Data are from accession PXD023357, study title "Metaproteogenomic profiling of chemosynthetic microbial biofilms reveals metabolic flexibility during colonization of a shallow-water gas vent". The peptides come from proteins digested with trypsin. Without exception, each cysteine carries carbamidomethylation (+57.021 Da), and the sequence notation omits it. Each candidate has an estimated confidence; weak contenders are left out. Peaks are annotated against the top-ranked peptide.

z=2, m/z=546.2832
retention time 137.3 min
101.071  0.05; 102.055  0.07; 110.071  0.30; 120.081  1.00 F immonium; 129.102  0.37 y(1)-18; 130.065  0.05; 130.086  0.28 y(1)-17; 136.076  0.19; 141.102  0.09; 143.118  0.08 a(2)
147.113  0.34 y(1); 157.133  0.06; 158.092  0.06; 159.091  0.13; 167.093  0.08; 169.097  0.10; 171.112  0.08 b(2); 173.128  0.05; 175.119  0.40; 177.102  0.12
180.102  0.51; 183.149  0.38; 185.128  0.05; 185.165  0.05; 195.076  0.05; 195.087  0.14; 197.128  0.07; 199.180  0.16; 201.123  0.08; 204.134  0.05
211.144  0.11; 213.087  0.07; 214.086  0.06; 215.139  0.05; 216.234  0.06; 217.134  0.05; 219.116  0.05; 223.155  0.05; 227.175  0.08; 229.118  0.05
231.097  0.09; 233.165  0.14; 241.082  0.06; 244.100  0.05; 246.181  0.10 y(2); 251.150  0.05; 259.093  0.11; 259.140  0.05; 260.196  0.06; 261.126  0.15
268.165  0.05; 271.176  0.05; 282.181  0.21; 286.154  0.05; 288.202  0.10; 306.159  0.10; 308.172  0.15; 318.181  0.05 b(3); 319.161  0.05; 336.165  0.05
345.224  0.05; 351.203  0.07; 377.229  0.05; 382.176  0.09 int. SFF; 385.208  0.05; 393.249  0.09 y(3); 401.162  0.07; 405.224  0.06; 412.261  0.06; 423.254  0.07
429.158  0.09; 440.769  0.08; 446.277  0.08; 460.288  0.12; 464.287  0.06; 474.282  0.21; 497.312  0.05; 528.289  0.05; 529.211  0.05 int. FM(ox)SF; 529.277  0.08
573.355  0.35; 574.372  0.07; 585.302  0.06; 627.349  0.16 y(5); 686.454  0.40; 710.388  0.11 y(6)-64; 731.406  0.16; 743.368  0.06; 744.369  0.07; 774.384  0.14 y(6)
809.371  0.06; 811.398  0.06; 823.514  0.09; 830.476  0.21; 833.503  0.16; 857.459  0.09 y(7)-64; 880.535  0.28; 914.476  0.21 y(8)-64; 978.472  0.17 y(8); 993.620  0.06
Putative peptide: IGFM(ox)SFFVK
Match confidence: weak, 50%
Lower-ranked matches: LGFM(ox)SFFVK, weak, 50%
I/L variants: identical fragment masses.
Precursor neutral mass: 1090.552 Da